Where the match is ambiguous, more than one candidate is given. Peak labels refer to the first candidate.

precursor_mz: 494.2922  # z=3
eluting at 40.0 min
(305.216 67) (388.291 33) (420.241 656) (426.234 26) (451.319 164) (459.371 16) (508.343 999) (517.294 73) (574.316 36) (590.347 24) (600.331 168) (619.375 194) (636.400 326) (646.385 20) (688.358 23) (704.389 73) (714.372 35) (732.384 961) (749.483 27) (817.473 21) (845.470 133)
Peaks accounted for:
- y1 +K[+304.2071], 451.319
- y2 +G, 508.343
- y3 +Q, 636.400
- y4 +L, 749.483
- b1 +[+304.2071]-D, 420.241
- b2 +P, 517.294
- b4 +TN, 732.384
- b5 +L, 845.470
- y3-NH3, 619.375
- b3-H2O, 600.331
- b4-H2O, 714.372
- a3, 590.347
- a4, 704.389
- a5, 817.473
- int. PTNL, 426.234
- cleaved tag, 305.216
Best hit: [+304.2071]-DPTNLQGK[+304.2071]
Conf.: 95%
Mods: a TMTpro tag on the N-terminus and a TMTpro tag on K8
Molecular formula: C52[13C]14H111N13[15N]4O20
Matched intensity: 97%
Bond coverage: 6 of 7
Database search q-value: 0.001
Order taken from the database: T3-N4

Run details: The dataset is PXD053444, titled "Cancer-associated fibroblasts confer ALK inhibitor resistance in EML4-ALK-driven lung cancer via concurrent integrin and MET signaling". Sample origin: Homo sapiens. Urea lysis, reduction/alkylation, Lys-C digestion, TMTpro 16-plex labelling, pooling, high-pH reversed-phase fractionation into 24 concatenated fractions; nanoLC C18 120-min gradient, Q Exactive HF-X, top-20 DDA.